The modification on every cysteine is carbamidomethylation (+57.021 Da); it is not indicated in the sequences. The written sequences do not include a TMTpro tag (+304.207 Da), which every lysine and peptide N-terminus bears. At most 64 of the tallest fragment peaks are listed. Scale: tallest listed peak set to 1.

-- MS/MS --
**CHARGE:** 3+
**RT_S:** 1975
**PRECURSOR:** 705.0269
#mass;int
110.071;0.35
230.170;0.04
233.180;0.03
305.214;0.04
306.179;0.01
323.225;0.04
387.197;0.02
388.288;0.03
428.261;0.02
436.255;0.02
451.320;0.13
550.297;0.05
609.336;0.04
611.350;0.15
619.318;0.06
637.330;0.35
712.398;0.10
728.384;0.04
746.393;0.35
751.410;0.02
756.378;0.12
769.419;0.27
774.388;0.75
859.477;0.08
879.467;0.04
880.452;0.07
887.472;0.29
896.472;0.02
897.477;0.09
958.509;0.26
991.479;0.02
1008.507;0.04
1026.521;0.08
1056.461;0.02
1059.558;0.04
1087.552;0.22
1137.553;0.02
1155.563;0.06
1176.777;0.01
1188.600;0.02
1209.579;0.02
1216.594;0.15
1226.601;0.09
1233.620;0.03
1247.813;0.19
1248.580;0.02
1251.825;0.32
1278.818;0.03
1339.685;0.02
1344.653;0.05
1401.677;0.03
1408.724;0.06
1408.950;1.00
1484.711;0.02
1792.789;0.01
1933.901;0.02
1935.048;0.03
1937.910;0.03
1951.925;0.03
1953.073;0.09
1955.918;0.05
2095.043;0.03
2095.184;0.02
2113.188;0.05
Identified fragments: y1 at 451.320, y2 at 611.350, y2++ at 306.179, y3 at 712.398, y4 at 769.419, y5 at 897.477, y6 at 1026.521, y7 at 1155.563, y8 at 1226.601, y9 at 1339.685, b1 at 436.255, b3 at 550.297, b4 at 637.330, b5 at 774.388, b6 at 887.472, b7 at 958.509, b8 at 1087.552, b9 at 1216.594, b10 at 1344.653, b11 at 1401.677, y4-H2O at 751.410, y5-H2O at 879.467, y5-NH3 at 880.452, y6-H2O at 1008.507, y7-H2O at 1137.553, y8-NH3 at 1209.579, b4-H2O at 619.318, b5-H2O at 756.378, b12-H2O at 1484.711, a4 at 609.336, a5 at 746.393, a6 at 859.477, a8 at 1059.558, a9 at 1188.600, immonium H at 110.071, cleaved tag at 305.214
Sequence: MGGSHLAEEQGTCK [99%]
Modifications: only the fixed ones
Mass error: -0.0 ppm
Share of listed intensity explained: 66%
Cleavages seen: 12 of 13
Protein: Longevity assurance homolog 5 (S. cerevisiae) (Predicted), isoform CRA_a (Cers5, A6KCH5)
Protein's organism: Rattus norvegicus
Neutral mass: 2112.059 Da

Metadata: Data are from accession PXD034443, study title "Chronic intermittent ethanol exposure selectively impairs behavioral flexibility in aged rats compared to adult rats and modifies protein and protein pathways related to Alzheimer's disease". Sample: Rattus norvegicus. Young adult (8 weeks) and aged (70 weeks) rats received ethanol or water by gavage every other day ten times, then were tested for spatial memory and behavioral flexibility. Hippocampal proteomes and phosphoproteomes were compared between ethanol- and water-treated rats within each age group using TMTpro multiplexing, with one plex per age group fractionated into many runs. Sample conditions: material: hippocampus; time: aged (70 weeks old at start); tmt mix: ethanol gavage and water gavage rats; fraction: 22. The digestion used trypsin. The mass spectrometer was Q Exactive HF.